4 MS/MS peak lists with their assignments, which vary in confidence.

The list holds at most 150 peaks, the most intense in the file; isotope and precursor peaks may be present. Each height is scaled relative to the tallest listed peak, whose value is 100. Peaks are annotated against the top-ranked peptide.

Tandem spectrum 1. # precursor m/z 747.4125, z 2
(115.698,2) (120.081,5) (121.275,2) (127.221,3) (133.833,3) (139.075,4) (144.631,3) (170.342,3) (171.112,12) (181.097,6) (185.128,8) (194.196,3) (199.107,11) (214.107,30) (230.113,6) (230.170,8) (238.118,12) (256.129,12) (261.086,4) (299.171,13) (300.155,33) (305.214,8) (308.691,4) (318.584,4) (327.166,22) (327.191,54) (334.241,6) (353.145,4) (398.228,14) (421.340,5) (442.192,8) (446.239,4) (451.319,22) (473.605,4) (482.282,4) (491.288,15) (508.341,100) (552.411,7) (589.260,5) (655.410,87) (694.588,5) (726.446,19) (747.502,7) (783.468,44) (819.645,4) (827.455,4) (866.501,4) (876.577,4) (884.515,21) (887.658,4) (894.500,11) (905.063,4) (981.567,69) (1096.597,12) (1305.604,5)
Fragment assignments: none
Matches: unidentified

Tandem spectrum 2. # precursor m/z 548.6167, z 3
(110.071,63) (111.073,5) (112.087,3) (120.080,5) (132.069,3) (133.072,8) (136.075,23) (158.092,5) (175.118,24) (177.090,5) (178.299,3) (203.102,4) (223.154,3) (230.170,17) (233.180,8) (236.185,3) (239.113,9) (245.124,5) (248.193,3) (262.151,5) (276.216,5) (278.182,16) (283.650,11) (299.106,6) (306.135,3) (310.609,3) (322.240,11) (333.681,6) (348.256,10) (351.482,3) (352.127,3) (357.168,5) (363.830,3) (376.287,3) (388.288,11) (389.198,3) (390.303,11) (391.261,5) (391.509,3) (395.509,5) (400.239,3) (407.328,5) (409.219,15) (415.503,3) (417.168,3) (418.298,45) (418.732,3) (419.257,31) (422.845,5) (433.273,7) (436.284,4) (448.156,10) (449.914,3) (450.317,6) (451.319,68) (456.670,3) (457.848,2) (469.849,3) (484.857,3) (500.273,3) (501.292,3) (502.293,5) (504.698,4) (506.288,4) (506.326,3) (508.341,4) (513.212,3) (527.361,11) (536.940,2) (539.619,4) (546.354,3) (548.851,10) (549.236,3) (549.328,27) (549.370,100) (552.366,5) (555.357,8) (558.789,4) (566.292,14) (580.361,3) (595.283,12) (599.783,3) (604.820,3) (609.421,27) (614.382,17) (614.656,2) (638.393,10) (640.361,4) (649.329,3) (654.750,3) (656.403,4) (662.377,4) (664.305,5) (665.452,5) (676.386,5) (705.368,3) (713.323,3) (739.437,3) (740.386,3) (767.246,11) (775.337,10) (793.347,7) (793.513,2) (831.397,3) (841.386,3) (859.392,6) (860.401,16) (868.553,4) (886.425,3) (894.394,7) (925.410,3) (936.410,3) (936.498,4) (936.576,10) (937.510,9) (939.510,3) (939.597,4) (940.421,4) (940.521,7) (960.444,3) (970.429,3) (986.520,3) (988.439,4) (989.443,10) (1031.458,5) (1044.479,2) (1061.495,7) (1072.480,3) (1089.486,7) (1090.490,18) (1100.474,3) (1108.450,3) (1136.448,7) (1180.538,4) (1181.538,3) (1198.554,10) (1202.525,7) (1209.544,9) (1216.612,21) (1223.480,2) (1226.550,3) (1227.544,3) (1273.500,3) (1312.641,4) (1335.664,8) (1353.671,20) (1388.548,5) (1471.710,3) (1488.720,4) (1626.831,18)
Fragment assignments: none
Matches: none found

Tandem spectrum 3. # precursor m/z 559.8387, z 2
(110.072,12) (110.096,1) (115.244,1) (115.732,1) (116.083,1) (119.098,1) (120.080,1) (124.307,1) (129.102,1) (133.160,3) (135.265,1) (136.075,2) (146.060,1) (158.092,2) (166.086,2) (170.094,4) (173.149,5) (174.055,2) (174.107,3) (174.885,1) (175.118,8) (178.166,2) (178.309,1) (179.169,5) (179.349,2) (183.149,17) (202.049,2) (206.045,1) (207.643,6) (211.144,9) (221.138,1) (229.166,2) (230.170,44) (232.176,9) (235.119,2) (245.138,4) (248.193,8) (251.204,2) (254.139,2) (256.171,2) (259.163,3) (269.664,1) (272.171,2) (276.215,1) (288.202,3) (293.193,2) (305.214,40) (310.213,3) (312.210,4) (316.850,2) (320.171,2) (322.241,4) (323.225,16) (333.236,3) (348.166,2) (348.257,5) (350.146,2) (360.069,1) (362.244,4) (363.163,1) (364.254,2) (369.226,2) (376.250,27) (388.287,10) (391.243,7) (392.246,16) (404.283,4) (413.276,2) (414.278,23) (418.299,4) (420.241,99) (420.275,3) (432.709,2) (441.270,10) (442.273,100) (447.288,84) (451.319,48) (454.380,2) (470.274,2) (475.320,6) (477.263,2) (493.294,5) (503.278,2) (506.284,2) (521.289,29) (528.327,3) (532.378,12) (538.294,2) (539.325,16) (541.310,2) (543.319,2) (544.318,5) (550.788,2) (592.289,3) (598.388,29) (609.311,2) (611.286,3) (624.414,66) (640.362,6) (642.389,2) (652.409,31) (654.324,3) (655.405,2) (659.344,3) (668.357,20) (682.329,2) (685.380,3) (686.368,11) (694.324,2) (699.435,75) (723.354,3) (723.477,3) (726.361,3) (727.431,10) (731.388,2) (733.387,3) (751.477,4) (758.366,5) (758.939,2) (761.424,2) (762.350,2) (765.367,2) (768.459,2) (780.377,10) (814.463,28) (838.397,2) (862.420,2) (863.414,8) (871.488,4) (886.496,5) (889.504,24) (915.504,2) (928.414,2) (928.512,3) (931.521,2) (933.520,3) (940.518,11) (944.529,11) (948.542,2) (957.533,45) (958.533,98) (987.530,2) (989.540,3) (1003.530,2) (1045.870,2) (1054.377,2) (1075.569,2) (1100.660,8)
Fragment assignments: none
Matches: unassigned

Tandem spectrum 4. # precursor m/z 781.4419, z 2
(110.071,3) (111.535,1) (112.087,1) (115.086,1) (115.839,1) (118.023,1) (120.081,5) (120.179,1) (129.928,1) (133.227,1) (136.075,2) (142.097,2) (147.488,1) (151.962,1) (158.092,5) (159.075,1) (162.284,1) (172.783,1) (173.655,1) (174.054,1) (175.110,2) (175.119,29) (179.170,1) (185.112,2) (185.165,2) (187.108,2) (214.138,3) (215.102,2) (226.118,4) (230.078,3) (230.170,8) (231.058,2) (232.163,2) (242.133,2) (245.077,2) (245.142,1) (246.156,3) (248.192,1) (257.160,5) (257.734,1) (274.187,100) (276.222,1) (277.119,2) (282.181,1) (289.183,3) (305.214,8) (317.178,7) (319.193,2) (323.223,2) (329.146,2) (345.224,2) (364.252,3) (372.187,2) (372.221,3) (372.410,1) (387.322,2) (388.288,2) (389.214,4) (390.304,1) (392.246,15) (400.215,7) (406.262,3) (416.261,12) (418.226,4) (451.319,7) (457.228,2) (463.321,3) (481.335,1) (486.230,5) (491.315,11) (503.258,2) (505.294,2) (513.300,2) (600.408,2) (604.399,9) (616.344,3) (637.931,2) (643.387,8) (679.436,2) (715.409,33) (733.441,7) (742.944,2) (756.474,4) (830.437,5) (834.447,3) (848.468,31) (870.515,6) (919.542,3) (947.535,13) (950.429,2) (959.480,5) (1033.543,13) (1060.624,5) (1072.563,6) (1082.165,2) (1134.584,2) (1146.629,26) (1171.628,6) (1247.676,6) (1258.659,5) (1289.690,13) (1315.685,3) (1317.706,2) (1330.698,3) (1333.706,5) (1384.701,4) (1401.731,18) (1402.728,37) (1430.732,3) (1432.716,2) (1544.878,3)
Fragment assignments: none
Matches: none found

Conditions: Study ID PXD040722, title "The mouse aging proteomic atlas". Derived from Mus musculus. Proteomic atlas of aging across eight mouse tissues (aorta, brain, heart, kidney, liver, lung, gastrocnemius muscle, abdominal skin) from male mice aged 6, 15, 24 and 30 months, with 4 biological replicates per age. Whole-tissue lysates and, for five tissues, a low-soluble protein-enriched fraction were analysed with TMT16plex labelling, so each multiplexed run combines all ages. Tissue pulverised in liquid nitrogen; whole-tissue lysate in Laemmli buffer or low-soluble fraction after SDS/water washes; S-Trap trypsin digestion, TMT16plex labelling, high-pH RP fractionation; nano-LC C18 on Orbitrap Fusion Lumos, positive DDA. Protease used: trypsin. Mass spectrometer: Orbitrap Fusion Lumos.